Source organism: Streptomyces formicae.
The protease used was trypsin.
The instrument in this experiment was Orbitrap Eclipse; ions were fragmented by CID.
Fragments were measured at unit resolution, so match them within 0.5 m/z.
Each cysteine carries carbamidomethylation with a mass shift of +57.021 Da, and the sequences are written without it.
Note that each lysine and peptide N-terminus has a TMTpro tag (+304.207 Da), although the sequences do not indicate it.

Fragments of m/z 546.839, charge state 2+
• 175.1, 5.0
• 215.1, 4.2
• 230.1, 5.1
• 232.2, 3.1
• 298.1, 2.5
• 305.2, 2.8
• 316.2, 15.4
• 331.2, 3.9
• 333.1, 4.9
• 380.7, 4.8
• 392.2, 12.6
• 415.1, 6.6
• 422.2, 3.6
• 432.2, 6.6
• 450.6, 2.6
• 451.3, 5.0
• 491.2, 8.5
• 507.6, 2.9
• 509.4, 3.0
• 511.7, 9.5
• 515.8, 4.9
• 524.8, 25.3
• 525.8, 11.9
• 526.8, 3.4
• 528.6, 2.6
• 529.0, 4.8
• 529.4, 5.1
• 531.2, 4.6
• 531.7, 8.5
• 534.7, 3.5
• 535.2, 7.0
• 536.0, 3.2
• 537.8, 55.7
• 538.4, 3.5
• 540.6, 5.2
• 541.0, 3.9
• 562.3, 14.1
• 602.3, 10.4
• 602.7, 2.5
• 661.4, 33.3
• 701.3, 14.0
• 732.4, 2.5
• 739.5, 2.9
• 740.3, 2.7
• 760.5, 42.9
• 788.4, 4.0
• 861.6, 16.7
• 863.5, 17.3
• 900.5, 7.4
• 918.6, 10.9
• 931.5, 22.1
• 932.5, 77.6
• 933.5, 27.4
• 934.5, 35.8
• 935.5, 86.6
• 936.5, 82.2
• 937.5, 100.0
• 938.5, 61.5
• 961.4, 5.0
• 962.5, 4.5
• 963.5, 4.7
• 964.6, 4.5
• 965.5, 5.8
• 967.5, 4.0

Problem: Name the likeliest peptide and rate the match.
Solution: SVAVVTGR (confidence 99%)

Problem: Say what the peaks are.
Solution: precursor-H2O++ 537.8, b5 760.5, b4 661.4, b6 861.6, y3-NH3 316.2, b3 562.3, y7 701.3, b1 392.2, b7 918.6, y6 602.3, b2 491.2, b7-H2O 900.5, y4 432.2, y1 175.1, y3 333.1, y5 531.2, y2-NH3 215.1, y2 232.2

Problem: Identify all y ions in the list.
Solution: y1, y2, y3, y4, y5, y6 and y7.

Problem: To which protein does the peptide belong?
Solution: Trehalose 6-phosphate phosphatase (KY5_3677c, A0A291QB58), residues 75 to 82.

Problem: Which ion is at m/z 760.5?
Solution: The signal at m/z 760.5 is annotated b5: the first 5 residues (SVAVV), charge 1+.